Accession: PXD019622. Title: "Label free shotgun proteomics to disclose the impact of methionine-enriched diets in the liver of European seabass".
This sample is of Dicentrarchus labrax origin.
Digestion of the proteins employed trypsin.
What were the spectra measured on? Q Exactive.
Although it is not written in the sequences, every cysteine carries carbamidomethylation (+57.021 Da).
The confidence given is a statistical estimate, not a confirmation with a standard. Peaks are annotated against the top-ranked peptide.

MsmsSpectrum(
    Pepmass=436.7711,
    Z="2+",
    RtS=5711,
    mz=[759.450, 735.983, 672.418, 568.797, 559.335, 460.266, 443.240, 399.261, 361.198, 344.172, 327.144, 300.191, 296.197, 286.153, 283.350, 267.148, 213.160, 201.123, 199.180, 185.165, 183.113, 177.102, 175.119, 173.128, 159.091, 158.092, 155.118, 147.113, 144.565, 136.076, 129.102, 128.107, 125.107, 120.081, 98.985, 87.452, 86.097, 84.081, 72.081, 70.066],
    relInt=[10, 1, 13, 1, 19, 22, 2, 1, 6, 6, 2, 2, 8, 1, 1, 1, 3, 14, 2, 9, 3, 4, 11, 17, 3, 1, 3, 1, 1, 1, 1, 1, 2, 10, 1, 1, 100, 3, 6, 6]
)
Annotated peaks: 72.08 imm. V; 86.10 imm. L/I; 158.09 y1-NH3; 159.09 imm. W; 173.13 a2; 175.12 y1; 183.11 b2-H2O; 185.17 internal-LV-CO; 201.12 b2; 213.16 internal-LV; 286.15 internal-VW; 296.20 b3-H2O; 300.19 internal-SLV; 344.17 y2-NH3; 361.20 y2; 399.26 internal-SLVV; 443.24 y3-NH3; 460.27 y3; 559.34 y4; 672.42 y5; 759.45 y6
Proposed peptides: {"LSLVVWR": 0.99}
Modifications: none | Explained intensity: 86% | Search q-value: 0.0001 | Organism: Dicentrarchus labrax | Order not fixed by the main ion series: none